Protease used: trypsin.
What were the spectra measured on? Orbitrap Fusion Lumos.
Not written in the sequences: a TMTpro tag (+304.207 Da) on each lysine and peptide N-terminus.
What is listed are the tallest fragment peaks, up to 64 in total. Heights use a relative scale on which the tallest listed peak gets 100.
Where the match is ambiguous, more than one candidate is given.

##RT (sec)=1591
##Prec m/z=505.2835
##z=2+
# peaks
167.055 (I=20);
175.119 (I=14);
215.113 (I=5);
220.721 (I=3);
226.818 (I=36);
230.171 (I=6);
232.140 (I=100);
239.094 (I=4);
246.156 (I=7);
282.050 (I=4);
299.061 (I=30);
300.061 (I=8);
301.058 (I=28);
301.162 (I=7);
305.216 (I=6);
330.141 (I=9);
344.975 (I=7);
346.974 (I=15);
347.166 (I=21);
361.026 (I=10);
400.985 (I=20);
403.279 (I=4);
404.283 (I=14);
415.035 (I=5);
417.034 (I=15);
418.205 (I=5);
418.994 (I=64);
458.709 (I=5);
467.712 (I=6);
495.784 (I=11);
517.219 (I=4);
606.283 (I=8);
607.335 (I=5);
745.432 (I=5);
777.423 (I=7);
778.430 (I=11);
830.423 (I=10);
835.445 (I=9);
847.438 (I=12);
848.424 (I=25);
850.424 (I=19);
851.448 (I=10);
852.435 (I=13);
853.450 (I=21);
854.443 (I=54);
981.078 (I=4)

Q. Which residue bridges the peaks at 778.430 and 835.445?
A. The spacing of 57.015 matches glycine (G), whose residue mass is 57.021.

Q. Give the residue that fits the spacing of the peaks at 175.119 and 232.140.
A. The distance between the peaks is 57.021, which fits the residue mass of glycine (G), 57.021.

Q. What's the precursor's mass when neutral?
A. Result 1008.552 Da; calc: (m/z − 1.00728) × 2.

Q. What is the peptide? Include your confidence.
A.
1. VSTAN[Deamidated]GR (prob. 99%)

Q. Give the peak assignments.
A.
175.119 y1
215.113 y2-NH3
232.140 y2
305.216 intact tag
330.141 y3-NH3
347.166 y3
404.283 b1
418.205 y4
606.283 y6
778.430 b5
835.445 b6

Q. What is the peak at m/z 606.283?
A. Ion: y6. m/z: 606.283. Corresponds to the last 6 residues (STANGR), charge 1+.